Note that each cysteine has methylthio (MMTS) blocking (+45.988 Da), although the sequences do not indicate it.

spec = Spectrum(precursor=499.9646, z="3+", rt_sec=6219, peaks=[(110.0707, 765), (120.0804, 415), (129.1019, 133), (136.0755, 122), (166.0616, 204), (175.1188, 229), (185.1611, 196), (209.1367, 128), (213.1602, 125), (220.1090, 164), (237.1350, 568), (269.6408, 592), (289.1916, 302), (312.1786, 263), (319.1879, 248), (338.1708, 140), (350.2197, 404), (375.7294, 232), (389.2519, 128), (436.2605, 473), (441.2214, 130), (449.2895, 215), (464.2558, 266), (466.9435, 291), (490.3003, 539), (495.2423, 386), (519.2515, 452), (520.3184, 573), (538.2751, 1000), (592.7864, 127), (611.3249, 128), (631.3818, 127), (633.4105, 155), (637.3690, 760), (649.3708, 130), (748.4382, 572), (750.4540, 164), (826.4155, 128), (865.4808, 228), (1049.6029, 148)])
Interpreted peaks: 389.2519 (y3 +NKK), 490.3003 (y4 +T), 637.3690 (y5 +F), 319.1879 (y5^2), 750.4540 (y6 +I), 375.7294 (y6^2), 865.4808 (y7 +D), 1049.6029 (y9 +AL), 631.3818 (y11^2 +LV), 466.9435 (y12^3 +H), 237.1350 (b2 +VH), 350.2197 (b3 +L), 449.2895 (b4 +V), 633.4105 (b6 +AL), 748.4382 (b7 +D), 129.1019 (y1-H2O), 213.1602 (internal LV), 110.0707 (immonium H), 120.0804 (immonium F)
Interpretation: VHLVALDIFTNKK (confidence 99%)
Mods: none | Molecular formula: C70H116N18O18 | Monoisotopic mass: 1496.8715 Da | Bond coverage: 9 of 12 | Source protein: Eukaryotic translation initiation factor 5A (HPBE_LOCUS11751, A0A183FUA7) | Organism: Heligmosomoides polygyrus | Observed mass: 1496.872 Da

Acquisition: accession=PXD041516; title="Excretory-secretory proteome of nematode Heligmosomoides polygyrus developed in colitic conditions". The sample comes from Heligmosomoides polygyrus bakeri. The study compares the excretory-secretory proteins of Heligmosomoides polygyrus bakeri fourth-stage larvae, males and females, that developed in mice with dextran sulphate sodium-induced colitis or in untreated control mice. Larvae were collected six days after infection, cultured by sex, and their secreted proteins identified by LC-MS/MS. L4 larvae collected 6 days post infection, cultured in vitro by sex; excretory-secretory proteins trypsin digested; LC-MS/MS on LTQ Orbitrap Elite (HCD); Mascot search against NCBInr Nematoda. The protease used was trypsin. Instrument: LTQ Orbitrap Elite.